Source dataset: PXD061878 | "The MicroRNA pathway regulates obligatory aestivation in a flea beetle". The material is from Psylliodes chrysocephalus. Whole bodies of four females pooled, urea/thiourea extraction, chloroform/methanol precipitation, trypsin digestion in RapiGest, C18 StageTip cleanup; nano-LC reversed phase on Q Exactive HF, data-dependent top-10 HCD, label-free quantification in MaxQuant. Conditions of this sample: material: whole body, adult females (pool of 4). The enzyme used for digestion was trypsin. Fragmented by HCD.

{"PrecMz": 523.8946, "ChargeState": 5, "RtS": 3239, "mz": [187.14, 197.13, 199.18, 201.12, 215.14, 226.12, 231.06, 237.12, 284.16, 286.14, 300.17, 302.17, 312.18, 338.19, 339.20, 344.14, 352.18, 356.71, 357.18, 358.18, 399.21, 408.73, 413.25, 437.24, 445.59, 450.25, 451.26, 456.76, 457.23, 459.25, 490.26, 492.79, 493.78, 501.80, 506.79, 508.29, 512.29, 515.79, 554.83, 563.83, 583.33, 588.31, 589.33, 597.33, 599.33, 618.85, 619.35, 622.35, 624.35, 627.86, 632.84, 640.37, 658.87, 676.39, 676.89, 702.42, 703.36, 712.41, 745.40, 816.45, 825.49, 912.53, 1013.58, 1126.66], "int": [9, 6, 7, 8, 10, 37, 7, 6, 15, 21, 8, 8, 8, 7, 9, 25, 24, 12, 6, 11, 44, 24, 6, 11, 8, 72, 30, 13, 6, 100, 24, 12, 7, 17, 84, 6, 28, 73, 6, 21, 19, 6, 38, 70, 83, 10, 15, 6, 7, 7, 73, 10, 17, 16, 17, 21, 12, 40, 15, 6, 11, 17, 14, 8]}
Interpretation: RPQSPHLTIYAPQLTSLLSISHR
Confidence in the match: very high
Mods: none | Precursor error: +0.9 ppm | Cleavages seen: 16 of 22 | Source protein: Succinate dehydrogenase cytochrome b560 subunit, mitochondrial (PSYICH_LOCUS14747, A0A9P0D929) | Location: 54-76 | Protein's organism: Psylliodes chrysocephalus | Precursor neutral mass: 2614.437 Da | Residues whose order the peaks leave open: R1-H6, H22-R23
Explained peaks: 187.14 -> LT-CO internal, 197.13 -> LT-H2O internal, 201.12 -> SL internal, 215.14 -> LT internal, 226.12 -> PQ internal, 284.16 -> LTS-H2O internal, 300.17 -> y5^2+, 302.17 -> LTS internal, 312.18 -> y2, 339.20 -> PQL internal, 352.18 -> b6^2+, 356.71 -> y6^2+, 399.21 -> y3, 408.73 -> b7^2+, 413.25 -> y7^2+, 450.25 -> b8-H2O^2+, 451.26 -> y12^3+, 456.76 -> y8^2+, 459.25 -> b8^2+, 506.79 -> b9-H2O^2+, 512.29 -> y4, 515.79 -> b9^2+, 554.83 -> y10-H2O^2+, 563.83 -> y10^2+, 597.33 -> b10^2+, 599.33 -> y5, 618.85 -> y11-H2O^2+, 619.35 -> y11-NH3^2+, 627.86 -> y11^2+, 632.84 -> b11^2+, 640.37 -> PQLTSL internal, 676.39 -> y12^2+, 676.89 -> y12^2+ isotope, 703.36 -> b6, 712.41 -> y6, 745.40 -> b13^2+, 816.45 -> b7, 825.49 -> y7, 912.53 -> y8, 1013.58 -> y9, 1126.66 -> y10